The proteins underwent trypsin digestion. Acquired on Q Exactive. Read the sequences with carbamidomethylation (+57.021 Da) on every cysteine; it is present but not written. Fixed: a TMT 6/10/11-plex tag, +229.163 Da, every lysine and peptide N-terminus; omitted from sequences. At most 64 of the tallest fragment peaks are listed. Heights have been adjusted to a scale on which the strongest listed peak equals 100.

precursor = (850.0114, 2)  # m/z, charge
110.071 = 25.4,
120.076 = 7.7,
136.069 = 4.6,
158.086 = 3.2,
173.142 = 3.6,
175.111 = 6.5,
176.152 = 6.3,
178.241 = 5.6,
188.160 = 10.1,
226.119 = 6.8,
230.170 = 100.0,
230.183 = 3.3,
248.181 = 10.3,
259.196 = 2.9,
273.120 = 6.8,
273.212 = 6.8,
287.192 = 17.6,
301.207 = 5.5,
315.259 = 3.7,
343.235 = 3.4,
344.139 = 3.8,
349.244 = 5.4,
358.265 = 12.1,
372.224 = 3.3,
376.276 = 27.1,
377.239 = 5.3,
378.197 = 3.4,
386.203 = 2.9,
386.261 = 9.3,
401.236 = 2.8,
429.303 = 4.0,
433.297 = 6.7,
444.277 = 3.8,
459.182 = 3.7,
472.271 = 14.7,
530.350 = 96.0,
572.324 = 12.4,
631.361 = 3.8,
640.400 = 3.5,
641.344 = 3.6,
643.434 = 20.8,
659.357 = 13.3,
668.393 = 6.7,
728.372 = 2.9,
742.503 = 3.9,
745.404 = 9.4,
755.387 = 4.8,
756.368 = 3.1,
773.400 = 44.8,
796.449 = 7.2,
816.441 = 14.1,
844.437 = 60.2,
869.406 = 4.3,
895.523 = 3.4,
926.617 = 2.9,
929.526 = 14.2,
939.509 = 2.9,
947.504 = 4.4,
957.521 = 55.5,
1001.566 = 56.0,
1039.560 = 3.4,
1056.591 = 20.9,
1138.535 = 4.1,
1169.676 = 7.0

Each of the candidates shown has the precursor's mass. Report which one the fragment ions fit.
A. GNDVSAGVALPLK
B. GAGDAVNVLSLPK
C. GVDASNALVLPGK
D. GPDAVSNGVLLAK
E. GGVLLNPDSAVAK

C.

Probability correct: 99%
Peak assignments: 230.17 -> cleaved tag | 259.20 -> a1 | 273.12 -> int. ASN | 287.19 -> b1 | 358.27 -> a2 | 376.28 -> y1 | 386.20 -> int. SNAL | 386.26 -> b2 | 433.30 -> y2 | 530.35 -> y3 | 572.32 -> b4 | 631.36 -> a5 | 641.34 -> b5-H2O | 643.43 -> y4 | 659.36 -> b5 | 742.50 -> y5 | 745.40 -> a6 | 755.39 -> b6-H2O | 756.37 -> b6-NH3 | 773.40 -> b6 | 816.44 -> a7 | 844.44 -> b7 | 926.62 -> y7 | 929.53 -> a8 | 939.51 -> b8-H2O | 957.52 -> b8 | 1039.56 -> b9-NH3 | 1056.59 -> b9 | 1169.68 -> b10